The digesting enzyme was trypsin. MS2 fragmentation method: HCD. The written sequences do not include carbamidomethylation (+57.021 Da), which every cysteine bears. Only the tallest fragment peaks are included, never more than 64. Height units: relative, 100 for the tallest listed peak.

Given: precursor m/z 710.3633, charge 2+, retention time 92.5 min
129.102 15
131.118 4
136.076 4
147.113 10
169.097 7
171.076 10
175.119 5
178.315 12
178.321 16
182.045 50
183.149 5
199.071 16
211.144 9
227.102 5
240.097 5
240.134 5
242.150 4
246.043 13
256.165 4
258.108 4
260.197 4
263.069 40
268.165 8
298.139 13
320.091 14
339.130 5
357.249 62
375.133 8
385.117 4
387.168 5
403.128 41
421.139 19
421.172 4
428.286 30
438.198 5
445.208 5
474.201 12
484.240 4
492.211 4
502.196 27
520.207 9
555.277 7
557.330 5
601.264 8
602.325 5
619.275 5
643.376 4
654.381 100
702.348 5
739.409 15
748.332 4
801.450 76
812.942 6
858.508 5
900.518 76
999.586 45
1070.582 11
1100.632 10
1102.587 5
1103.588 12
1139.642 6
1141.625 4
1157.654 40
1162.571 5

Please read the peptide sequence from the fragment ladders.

Charge 2+ and m/z 710.3633 put the neutral mass of the precursor at 1418.712 Da.

y-ion series, C-terminus onward, starting at 19.018 (water plus a proton):
y1 147.113: +128.095 = K
y2 260.197: +113.084 = L/I
y3 357.249: +97.052 = P
y4 428.286: +71.037 = A
y5 557.330: +129.044 = E
y6 654.381: +97.051 = P
y7 801.450: +147.069 = F
y8 900.518: +99.068 = V
y9 999.586: +99.068 = V
y10 1100.632: +101.046 = T
y11 1157.654: +57.022 = G
Delta (MH+ - last y): 262.07 = a gap (could be D + M(+15.99), or M + M, in either order)

b ladder, read from the N-terminal end, beginning with a proton (1.007):
b2 263.069: +262.062 = a gap (could be D + M(+15.99), or M + M, in either order)
b3 320.091: +57.022 = G
b4 421.139: +101.048 = T
b5 520.207: +99.068 = V
b6 619.275: +99.068 = V

Sequence with mass gaps: <gap 262.062>GTVVFPEAPLK. Mass does not tell L from I, so L stands for either.

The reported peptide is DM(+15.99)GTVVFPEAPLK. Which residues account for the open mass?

262.062 Da is DM(+15.99), whose residues add up to 262.062.
The peptide's calculated mass is 1418.712 Da.

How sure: almost certain
Assigned peaks: y(1)-H2O 129.10; y(1) 147.11; int. AP 169.10; int. PL-CO 183.15; b(2)-CH4SO 199.07; int. PL 211.14; int. PE 227.10; y(2) 260.20; b(2) 263.07; int. PEA 298.14; b(3) 320.09; y(3) 357.25; b(4)-H2O 403.13; b(4) 421.14; y(4) 428.29; int. FPEA 445.21; a(5) 492.21; b(5)-H2O 502.20; b(5) 520.21; b(6)-CH4SO 555.28; y(5) 557.33; b(6)-H2O 601.26; b(6) 619.28; y(6) 654.38; b(7)-CH4SO 702.35; b(7)-H2O 748.33; y(7) 801.45; y(8) 900.52; y(9) 999.59; y(10) 1100.63; y(11)-H2O 1139.64; y(11) 1157.65